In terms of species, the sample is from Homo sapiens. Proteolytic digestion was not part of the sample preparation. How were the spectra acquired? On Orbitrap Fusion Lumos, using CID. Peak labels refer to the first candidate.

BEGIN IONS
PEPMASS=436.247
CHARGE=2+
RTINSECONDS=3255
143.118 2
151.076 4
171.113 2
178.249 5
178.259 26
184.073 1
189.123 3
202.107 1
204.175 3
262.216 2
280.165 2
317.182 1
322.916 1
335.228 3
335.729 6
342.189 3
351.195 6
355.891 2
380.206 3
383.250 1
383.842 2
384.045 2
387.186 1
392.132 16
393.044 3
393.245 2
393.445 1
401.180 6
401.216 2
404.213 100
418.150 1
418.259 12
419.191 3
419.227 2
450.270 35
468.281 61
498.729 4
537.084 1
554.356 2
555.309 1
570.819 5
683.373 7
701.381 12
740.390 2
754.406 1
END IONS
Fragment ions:
189.123 → y_2
317.182 → y_3
404.213 → y_4
701.381 → y_7
171.113 → b_2
468.281 → b_5
555.309 → b_6
683.373 → b_7
740.390 → b_8
387.186 → y_4-NH3
450.270 → b_5-H2O
143.118 → a_2
Peptide: AVPSISQGL
Match probability: 0.99
Calculated mass: 870.4811 Da; Intensity explained: 62%; Protein match: Lysine-specific demethylase 5B (KDM5B, Q9UGL1)